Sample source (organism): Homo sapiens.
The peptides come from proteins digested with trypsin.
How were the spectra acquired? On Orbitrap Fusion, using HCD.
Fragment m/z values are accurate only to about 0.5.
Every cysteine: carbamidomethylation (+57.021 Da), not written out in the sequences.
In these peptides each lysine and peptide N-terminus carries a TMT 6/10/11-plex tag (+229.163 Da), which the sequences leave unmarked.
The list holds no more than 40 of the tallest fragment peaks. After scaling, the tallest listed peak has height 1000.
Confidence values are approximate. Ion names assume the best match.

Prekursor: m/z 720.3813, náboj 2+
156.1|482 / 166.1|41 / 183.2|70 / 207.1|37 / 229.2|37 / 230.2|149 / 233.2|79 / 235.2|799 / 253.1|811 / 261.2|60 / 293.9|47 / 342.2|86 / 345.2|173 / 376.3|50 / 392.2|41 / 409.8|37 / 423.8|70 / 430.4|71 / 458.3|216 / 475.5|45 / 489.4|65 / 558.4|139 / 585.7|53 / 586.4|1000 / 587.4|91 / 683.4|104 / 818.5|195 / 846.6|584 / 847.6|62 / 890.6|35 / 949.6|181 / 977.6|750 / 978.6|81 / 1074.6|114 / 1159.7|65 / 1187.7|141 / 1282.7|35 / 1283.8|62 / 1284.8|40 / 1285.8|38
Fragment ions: b3 at 586.4; y2 at 253.1; y2-18 at 235.2; b6 at 977.6; b5 at 846.6; y1 at 156.1; b2 at 458.3; a5 at 818.5; a6 at 949.6; b1 at 345.2; b8 at 1187.7; a3 at 558.4; b7 at 1074.6; b4 at 683.4; b3 M+1 at 587.4; b6 M+1 at 978.6; a2 at 430.4; a8 at 1159.7; b5 M+1 at 847.6
Call: DLQPYMPIPH, probability 0.99
Modified residues: only the fixed ones
Molecular formula: C64[13C]4H103N14[15N]O17S
Theoretical neutral mass: 1438.7482 Da
Backbone bonds with an ion: 9 of 9
Organism: Homo sapiens
Precursor neutral mass: 1438.748 Da
Specificity: one end was not made by the enzyme